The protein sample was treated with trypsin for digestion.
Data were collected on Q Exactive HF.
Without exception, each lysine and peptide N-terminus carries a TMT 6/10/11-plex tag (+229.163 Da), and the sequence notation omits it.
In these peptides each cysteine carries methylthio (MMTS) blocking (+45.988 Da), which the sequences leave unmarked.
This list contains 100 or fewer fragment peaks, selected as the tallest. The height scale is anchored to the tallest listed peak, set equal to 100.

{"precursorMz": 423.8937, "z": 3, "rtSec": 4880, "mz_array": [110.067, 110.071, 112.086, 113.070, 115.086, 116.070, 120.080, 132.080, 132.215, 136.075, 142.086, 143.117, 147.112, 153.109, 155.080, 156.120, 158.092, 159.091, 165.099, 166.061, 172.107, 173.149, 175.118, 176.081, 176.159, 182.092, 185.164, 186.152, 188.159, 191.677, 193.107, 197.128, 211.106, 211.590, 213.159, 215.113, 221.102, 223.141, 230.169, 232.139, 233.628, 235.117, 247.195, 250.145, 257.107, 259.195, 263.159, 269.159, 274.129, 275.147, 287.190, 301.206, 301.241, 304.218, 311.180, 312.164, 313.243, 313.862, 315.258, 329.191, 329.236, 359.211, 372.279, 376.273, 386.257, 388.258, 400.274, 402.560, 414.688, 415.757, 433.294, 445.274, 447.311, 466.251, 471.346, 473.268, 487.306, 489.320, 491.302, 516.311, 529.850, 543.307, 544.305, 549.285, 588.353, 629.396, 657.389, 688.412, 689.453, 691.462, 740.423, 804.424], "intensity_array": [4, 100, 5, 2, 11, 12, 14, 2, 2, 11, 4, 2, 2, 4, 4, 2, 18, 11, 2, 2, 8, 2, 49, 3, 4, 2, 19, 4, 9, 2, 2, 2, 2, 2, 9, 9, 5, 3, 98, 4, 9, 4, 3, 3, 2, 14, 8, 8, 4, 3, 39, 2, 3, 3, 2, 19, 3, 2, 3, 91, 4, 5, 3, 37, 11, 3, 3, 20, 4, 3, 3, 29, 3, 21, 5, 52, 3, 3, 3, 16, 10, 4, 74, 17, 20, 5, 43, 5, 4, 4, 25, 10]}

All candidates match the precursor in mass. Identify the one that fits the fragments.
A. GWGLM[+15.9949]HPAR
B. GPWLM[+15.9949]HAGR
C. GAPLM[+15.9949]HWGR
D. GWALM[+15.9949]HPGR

Final answer: D, GWALM[+15.9949]HPGR.

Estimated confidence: high, 99%
Fragment ions: 110.071 immonium H, 112.086 immonium R-NH3, 155.080 internal-PG, 158.092 y1-NH3, 159.091 immonium W, 165.099 y3^2+, 175.118 y1, 215.113 y2-NH3, 230.169 intact tag, 232.139 y2, 233.628 y4^2+, 235.117 internal-HP, 259.195 a1, 287.190 b1, 311.180 y3-H2O, 312.164 y3-NH3, 329.191 y3, 402.560 p-CH4SO^3+, 445.274 a2, 466.251 y4, 473.268 b2, 516.311 a3, 544.305 b3, 549.285 y5-CH4SO, 629.396 a4, 657.389 b4, 740.423 b5-CH4SO, 804.424 b5